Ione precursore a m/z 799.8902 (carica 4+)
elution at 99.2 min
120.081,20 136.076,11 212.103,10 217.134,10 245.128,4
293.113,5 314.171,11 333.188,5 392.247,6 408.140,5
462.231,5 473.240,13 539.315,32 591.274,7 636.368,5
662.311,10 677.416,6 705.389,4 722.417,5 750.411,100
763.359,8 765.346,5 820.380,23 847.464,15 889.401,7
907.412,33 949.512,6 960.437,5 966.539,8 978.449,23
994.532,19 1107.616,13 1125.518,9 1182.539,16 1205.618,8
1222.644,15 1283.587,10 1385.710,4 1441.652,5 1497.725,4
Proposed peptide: [TMTpro]-SFPNPFLDYEVAASATGFASGTAEETGR - very strong, 99%
Chemical formula: C136[13C]7H211N33[15N]2O48; Theoretical neutral mass: 3195.5321 Da; Intensity explained: 95%; Backbone bonds with an ion: 21 of 27; Precursor neutral mass: 3195.532 Da
Assignments: 333.188: y3; 462.231: y4; 591.274: y5; 662.311: y6; 763.359: y7; 820.380: y8; 907.412: y9; 978.449: y10; 1125.518: y11; 1182.539: y12; 1283.587: y13; 1441.652: y15; 392.247: b1; 539.315: b2; 636.368: b3; 750.411: b4; 847.464: b5; 994.532: b6; 1107.616: b7; 1222.644: b8; 1385.710: b9; 889.401: y9-H2O; 960.437: y10-H2O; 1205.618: b8-NH3; 1497.725: b10-NH3; 722.417: a4; 966.539: a6; 212.103: internal-PN; 217.134: internal-FP-CO; 245.128: internal-FP; 293.113: internal-YE; 408.140: internal-DYE; 473.240: internal-PFLD; 765.346: internal-PFLDYE; 120.081: imm(F); 136.076: imm(Y)

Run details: Sample from Rattus norvegicus. Experimental condition: material: hippocampus; time: aged (70 weeks old at start); tmt mix: ethanol gavage and water gavage rats; fraction: 4. Proteins were digested with trypsin. Data acquired on Q Exactive HF.